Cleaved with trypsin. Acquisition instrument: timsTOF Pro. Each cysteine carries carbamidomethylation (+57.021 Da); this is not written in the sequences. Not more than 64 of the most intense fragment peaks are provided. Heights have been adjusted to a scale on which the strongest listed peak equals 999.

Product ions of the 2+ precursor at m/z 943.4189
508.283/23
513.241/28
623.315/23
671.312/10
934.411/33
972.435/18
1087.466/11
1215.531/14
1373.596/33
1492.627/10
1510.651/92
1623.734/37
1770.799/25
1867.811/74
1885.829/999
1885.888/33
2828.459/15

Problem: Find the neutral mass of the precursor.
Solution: That works out to 1884.823 Da: (m/z − 1.00728) × 2.

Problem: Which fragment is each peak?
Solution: 508.283 is y4; 623.315 is y5 +D; 972.435 is y8 +FSD; 1087.466 is y9 +D; 1215.531 is y10 +Q; 1373.596 is y12 +GT; 1510.651 is y13 +H; 1623.734 is y14 +L; 1770.799 is y15 +F; 513.241 is b4; 671.312 is b6 +GT; 1492.627 is y13-H2O; 934.411 is precursor-H2O²⁺; 1885.829 is precursor

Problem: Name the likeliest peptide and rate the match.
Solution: DFLHGTQDFSDDSFVR - very high, 99%

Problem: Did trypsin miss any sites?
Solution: Missed cleavages: none.

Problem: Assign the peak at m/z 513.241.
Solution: That's b4 at m/z 513.241, in other words the first 4 residues (DFLH), charge 1+.

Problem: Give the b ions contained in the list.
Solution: b4 and b6.